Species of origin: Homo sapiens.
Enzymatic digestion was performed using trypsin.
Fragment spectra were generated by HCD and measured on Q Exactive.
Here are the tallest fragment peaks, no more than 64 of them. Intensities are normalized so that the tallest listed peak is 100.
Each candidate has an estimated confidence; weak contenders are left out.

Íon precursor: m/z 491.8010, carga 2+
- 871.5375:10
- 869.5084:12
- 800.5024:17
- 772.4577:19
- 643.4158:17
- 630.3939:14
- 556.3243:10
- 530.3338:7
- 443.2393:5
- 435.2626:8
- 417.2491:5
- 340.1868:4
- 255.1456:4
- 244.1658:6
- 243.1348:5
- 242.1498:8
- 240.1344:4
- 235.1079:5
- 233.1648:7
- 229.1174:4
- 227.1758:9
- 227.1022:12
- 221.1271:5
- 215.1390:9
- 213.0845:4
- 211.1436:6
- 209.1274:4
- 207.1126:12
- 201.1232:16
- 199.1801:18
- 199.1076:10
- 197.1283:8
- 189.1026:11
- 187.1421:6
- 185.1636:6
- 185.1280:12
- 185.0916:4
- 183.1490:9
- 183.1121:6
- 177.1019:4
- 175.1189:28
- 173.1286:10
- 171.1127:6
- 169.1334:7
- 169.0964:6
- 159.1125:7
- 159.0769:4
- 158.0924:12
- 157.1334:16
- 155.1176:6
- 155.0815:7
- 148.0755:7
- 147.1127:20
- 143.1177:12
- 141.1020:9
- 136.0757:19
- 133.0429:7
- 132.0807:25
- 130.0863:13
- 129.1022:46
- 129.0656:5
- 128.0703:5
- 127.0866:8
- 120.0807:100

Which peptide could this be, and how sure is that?
IPQ(+0.98)LLLER
Assignment confidence: near certain

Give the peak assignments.
158.0924 y_1-17; 175.1189 y_1; 183.1490 a_2; 211.1436 b_2; 340.1868 b_3; 417.2491 y_3; 435.2626 y_7(2+); 530.3338 y_4; 643.4158 y_5; 772.4577 y_6; 869.5084 y_7

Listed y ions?
y1, y3, y4, y5, y6 and y7.

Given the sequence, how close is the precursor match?
Theoretical m/z 491.8002; mass error +1.6 ppm.

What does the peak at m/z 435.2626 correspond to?
m/z: 435.2626 | Ion: y_7(2+) | Description: the last 7 residues (PQLLLER), charge 2+

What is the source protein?
ATP-dependent RNA helicase DHX30 (DHX30, Q7L2E3), residues 467 to 474.